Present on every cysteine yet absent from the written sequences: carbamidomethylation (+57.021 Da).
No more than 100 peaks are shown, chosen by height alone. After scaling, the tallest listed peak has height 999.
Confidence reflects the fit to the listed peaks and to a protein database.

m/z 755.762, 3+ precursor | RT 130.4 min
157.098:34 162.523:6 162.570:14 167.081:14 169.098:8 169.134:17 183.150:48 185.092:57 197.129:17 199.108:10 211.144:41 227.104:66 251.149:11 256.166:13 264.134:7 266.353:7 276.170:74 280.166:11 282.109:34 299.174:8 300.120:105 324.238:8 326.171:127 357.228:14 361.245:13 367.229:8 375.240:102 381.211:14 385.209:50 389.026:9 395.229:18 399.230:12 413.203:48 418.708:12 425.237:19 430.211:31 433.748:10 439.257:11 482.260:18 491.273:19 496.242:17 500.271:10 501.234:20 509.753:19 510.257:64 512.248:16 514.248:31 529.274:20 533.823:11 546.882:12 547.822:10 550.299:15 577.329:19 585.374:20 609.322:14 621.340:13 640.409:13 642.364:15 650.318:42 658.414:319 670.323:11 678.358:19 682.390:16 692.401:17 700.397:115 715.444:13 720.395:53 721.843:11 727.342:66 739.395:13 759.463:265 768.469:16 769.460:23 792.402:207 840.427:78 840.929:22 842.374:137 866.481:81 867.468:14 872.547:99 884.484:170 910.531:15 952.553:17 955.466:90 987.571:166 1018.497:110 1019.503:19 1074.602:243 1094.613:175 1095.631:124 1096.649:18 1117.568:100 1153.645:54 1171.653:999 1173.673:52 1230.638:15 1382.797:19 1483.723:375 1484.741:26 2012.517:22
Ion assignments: y3 (361.25); y6 (658.41); y7 (759.46); y8 (872.55); y9 (987.57); y10 (1074.60); y11 (1171.65); b2 (276.17); b3 (375.24); b5 (585.37); b6 (700.40); b7++ (399.23); b8 (884.48); b9++ (491.27); b10 (1094.61); b10++ (547.82); y6-H2O (640.41); y11-H2O (1153.65); y11-H2O++ (577.33); b3-H2O (357.23); b6-H2O (682.39); b8-H2O (866.48); b8-NH3 (867.47); b11-H2O (1173.67); internal PS-CO (157.10); internal PS-H2O (167.08); internal VP-CO (169.13); internal PL-CO (183.15); internal PS (185.09); internal VP (197.13); internal TP (199.11); internal PL (211.14); internal DPS-H2O (282.11); internal DPS (300.12); internal PLD (326.17); internal PSPL (395.23); internal LDPS (413.20); internal VPLD (425.24); internal PLDPS (510.26); internal PSDIT (514.25)
Possible sequences:
#1 FKVPLDPSPLPSDITPSLTIK (99%)
Mods: none
Explained intensity: 63%
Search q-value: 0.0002
Precursor neutral mass: 2264.264 Da
Residues the ladder does not order: F1-K2, P4-L5, P16-L18, T19-K21

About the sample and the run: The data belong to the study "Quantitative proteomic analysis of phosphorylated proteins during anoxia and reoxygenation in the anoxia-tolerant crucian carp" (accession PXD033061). Species sampled: Carassius carassius. Experimental condition: material: brain; extract: phosphopeptides (TiO2 enrichment). Cleaved with trypsin. What were the spectra measured on? Q Exactive.